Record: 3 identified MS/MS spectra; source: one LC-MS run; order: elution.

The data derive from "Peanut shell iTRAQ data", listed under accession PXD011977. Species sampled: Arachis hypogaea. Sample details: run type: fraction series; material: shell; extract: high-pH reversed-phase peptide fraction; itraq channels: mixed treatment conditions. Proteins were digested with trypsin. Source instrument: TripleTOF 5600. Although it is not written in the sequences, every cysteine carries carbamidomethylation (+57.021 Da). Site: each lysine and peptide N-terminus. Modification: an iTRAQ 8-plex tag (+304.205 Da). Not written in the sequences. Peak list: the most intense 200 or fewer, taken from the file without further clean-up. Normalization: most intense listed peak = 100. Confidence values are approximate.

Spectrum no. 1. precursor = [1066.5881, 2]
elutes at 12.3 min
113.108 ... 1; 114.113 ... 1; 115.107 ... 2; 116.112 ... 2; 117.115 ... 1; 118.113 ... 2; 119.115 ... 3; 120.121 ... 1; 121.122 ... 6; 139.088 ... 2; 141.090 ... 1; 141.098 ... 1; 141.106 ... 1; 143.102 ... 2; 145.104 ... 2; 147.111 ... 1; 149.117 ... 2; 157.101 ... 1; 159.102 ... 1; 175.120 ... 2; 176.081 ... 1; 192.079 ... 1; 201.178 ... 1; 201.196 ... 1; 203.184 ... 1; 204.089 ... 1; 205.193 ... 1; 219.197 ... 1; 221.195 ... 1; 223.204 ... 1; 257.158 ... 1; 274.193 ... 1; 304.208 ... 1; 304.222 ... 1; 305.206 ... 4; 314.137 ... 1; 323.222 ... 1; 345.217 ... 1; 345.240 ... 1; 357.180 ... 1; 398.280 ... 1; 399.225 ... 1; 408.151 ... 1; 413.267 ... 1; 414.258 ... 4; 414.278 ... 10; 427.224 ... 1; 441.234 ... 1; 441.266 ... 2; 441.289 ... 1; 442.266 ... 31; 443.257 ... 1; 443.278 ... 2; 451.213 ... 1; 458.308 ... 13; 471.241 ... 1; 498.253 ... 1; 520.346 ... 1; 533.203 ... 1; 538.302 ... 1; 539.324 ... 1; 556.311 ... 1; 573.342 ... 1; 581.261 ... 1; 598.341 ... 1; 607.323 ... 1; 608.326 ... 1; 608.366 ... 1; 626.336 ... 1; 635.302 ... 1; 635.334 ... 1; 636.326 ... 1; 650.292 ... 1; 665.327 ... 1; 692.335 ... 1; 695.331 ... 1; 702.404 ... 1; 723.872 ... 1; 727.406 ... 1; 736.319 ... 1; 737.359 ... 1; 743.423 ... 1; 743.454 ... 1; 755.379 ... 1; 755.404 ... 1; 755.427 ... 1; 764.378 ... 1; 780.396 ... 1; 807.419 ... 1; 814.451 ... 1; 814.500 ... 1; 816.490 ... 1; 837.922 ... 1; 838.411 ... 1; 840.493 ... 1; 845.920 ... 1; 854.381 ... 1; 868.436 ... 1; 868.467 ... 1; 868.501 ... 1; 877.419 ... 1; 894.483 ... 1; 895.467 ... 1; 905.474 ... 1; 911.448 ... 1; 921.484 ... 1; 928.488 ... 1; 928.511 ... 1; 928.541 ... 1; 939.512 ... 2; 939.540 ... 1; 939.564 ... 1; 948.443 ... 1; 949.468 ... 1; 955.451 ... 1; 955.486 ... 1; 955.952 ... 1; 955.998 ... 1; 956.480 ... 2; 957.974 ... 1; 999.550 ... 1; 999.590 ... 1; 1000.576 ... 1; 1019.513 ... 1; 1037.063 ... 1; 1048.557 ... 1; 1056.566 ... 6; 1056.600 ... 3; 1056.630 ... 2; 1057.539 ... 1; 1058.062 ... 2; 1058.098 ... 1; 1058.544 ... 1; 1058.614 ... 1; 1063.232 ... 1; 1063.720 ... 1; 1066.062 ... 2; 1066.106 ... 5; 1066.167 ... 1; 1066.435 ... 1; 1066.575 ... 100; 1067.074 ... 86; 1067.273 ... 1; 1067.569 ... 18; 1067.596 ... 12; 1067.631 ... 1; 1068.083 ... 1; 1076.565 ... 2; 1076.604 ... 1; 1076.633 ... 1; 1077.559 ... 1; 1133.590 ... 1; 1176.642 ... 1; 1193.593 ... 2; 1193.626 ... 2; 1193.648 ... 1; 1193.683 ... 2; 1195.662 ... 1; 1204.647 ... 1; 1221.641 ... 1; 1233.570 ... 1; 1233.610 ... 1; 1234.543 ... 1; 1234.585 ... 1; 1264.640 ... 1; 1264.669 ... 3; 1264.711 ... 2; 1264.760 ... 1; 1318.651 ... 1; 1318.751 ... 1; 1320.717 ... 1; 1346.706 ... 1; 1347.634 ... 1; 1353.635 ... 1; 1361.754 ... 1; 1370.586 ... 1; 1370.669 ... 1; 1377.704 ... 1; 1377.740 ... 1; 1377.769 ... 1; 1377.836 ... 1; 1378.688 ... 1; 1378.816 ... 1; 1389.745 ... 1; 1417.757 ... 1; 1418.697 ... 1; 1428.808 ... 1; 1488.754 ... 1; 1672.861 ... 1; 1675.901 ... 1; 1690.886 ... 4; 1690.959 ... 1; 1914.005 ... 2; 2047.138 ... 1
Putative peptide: HPSELAHGANAGLDIAVR 0.99
PTMs: only the fixed ones
Bonds covered: 14 of 17
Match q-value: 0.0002
Identified fragments:
ion	m/z
y1	175.120
y3	345.217
y4	458.308
y5	573.342
y7	743.454
y9	928.511
y10	999.550
y11	1056.566
y12	1193.648
y13	1264.669
y14	1377.769
y17	1690.886
b1	442.266
b2	539.324
b4	755.404
b5	868.467
b6	939.512
b7	1076.565
b8	1133.590
b9	1204.647
b12++	723.872
b14++	837.922
b15++	894.483
y2-NH3	257.158
y4-NH3	441.289
y5-NH3	556.311
y17-H2O	1672.861
b16-NH3++	921.484
a1	414.278
a4	727.406
a9	1176.642
prec-NH3++	1058.062
prec++	1066.575
int. GLDI	399.225
int. PSELA	498.253
reporter	113.108
reporter	114.113
reporter	115.107
reporter	116.112
reporter	117.115
reporter	118.113
reporter	119.115
reporter	120.121
reporter	121.122
prec++ 13C	1067.074
prec++ 13C2	1067.569
b7 13C	1077.559

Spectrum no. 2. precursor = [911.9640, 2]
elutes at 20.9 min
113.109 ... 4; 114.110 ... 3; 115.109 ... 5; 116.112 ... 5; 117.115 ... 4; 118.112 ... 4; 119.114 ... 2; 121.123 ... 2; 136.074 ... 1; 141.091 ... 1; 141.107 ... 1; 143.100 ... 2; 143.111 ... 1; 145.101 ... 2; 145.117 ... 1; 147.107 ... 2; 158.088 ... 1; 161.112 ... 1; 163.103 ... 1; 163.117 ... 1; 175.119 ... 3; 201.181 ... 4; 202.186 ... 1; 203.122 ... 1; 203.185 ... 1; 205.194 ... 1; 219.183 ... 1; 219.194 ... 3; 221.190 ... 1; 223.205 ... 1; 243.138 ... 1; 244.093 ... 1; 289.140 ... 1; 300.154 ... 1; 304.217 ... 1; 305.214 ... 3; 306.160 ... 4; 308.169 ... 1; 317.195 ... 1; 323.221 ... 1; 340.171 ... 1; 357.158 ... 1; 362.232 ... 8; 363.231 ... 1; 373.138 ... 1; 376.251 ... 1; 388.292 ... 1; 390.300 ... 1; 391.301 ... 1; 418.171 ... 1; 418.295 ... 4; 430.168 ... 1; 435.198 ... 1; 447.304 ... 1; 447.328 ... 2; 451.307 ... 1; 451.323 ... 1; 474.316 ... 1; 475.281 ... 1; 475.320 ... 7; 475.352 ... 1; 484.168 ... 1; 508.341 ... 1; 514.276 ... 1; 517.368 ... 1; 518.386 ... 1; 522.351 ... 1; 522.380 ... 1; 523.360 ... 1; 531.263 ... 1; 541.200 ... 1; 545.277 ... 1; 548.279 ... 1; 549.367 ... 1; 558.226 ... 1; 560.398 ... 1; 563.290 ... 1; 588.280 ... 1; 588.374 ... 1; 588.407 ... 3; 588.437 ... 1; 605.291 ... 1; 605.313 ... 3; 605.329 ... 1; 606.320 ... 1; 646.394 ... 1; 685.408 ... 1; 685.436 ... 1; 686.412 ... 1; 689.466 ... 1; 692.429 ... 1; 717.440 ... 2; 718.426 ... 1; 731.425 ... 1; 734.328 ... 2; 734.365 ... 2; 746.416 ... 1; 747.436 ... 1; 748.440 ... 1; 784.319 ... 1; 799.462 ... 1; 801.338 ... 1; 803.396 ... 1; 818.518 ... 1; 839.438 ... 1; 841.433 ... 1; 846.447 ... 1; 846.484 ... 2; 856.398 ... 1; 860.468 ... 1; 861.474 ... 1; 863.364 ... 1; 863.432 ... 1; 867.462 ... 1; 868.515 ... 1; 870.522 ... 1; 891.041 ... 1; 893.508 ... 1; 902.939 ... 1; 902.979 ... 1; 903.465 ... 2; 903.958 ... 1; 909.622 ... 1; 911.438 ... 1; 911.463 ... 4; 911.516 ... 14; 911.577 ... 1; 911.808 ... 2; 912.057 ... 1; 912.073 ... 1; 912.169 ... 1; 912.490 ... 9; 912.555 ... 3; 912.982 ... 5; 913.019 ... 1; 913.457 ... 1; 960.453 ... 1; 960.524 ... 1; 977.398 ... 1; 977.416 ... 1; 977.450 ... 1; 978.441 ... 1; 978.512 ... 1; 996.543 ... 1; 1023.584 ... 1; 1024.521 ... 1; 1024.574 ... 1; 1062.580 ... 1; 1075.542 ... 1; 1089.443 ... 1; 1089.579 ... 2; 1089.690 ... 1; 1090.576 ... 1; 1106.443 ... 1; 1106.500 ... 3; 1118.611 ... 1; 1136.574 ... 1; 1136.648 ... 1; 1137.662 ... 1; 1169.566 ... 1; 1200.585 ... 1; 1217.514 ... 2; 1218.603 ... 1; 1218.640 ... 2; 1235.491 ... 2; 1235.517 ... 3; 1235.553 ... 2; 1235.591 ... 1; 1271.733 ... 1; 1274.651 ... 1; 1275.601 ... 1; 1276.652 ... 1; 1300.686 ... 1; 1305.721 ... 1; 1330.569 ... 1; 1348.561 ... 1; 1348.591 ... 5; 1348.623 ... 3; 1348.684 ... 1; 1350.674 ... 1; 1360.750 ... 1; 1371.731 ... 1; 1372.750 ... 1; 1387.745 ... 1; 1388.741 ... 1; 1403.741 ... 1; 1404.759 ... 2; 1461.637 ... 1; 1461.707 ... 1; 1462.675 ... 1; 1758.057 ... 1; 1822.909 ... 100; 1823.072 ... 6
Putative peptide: GIIEENEEGLEMR 0.99
PTMs: only the fixed ones
Bonds covered: 12 of 12
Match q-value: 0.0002
From protein: Glycosyltransferase (Ahy_A02g009525, A0A445EHA2)
Identified fragments:
ion	m/z
y1	175.119
y2	306.160
y3	435.198
y4	548.279
y5	605.313
y6	734.365
y8	977.416
y9	1106.500
y10	1235.517
y11	1348.591
y12	1461.707
b1	362.232
b2	475.320
b3	588.407
b4	717.440
b5	846.484
b6	960.524
b7	1089.579
b8	1218.640
b10	1388.741
y3-NH3	418.171
y4-NH3	531.263
y5-NH3	588.280
y9-NH3	1089.443
y10-H2O	1217.514
b8-H2O	1200.585
a2	447.328
a3	560.398
prec-H2O++	902.939
prec-NH3++	903.465
int. EGL	300.154
int. EEN	373.138
whole tag	305.214
reporter	113.109
reporter	114.110
reporter	115.109
reporter	116.112
reporter	117.115
reporter	118.112
reporter	119.114
reporter	121.123
y5 13C	606.320
b7 13C	1090.576

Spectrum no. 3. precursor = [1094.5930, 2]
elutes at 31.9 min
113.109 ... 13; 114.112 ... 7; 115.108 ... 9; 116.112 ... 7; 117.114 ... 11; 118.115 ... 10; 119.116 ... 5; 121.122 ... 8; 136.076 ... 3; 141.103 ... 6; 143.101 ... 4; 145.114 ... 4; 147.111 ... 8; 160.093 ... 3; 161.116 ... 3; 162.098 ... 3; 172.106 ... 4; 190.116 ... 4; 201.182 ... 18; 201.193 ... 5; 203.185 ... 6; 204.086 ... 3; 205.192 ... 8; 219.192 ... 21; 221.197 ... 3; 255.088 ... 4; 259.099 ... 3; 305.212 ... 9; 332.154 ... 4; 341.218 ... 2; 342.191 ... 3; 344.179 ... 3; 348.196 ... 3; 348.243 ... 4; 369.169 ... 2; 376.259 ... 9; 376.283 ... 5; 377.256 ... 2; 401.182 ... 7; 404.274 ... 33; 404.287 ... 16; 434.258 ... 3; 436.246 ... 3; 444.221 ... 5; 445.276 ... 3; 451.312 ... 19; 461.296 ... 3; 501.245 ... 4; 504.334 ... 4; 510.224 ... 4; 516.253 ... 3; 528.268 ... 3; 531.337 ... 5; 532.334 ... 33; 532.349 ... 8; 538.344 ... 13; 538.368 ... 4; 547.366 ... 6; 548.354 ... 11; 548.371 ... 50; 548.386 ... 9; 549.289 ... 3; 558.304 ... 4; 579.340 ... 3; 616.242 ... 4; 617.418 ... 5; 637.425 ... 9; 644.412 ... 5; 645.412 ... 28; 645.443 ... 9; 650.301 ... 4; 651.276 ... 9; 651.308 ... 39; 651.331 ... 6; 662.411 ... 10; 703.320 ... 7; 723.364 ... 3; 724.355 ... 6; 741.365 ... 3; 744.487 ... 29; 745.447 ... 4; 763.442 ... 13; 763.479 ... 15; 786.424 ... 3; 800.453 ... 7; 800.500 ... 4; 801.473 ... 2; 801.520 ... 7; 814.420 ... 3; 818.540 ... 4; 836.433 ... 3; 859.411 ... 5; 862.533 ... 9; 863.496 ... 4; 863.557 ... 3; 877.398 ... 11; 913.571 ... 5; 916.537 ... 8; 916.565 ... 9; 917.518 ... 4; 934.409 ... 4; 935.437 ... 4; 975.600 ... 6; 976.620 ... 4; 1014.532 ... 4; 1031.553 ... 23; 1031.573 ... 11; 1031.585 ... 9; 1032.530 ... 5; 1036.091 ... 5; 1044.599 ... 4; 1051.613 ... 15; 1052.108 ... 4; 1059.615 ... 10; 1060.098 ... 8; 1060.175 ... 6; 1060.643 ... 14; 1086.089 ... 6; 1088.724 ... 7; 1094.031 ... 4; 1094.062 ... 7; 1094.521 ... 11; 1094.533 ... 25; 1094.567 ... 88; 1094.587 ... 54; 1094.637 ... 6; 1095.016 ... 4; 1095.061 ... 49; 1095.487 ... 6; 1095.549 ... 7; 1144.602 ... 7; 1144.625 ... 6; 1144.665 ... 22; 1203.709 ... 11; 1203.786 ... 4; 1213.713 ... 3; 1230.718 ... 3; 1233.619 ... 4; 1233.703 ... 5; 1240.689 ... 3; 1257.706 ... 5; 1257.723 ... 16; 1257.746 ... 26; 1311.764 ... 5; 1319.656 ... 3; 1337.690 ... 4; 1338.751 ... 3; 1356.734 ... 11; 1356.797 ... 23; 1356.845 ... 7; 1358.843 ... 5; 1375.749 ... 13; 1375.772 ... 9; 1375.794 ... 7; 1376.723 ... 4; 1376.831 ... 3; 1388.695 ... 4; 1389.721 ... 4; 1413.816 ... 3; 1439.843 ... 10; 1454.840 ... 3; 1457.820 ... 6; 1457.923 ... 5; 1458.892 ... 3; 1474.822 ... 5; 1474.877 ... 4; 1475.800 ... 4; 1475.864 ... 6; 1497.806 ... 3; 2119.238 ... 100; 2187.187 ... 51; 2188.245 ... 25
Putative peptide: ACDPEGPLMLYVSK 0.90
PTMs: only the fixed ones
Bonds covered: 10 of 13
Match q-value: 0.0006
Identified fragments:
ion	m/z
y1	451.312
y2	538.344
y3	637.425
y5	913.571
y6	1044.599
y7++	579.340
y9	1311.764
b3	651.308
b5	877.398
b6	934.409
b10	1388.695
prec-NH3++	1086.089
prec++	1094.587
immonium Y	136.076
whole tag	305.212
reporter	113.109
reporter	114.112
reporter	115.108
reporter	116.112
reporter	117.114
reporter	118.115
reporter	119.116
reporter	121.122